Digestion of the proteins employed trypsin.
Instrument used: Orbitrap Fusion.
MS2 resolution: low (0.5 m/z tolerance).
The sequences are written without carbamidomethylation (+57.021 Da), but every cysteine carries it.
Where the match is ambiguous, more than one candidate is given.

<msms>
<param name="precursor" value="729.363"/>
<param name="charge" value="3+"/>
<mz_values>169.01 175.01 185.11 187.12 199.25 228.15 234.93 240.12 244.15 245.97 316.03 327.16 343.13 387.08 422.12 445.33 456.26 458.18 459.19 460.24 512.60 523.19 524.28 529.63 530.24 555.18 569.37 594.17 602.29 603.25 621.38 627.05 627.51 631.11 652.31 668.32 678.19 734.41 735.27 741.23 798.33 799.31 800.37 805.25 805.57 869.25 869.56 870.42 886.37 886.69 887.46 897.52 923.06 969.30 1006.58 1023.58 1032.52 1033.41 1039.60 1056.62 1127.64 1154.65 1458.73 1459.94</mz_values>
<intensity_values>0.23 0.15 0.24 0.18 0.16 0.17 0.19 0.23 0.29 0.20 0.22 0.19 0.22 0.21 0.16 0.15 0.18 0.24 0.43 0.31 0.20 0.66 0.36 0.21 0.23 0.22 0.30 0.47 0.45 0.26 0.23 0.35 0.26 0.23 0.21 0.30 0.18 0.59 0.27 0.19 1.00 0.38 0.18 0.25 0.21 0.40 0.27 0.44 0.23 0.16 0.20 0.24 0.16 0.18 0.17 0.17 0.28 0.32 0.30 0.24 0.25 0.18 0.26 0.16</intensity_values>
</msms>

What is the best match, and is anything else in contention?
VLNEVLLQNMYAGFAGSM[Oxidation]GR (0.99)

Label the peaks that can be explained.
y1 +R (175.01); y5 (523.19); y6 +A (594.17); y7 +F (741.23); y8 +G (798.33); y9 +A (869.25); y10 +Y (1032.52); b3 +VLN (327.16); b4 +E (456.26); b5 +V (555.18); b6 +L (668.32); b9 +LQN (1023.58); b10 +M (1154.65); a2 (185.11); b19(2+) or b9-NH3 (1006.58); y8 isotope (799.31)

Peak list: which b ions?
b3, b4, b5, b6, b9 and b10.

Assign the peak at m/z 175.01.
The peak at m/z 175.01 comes from y1, that is, the last residue (R), charge 1+.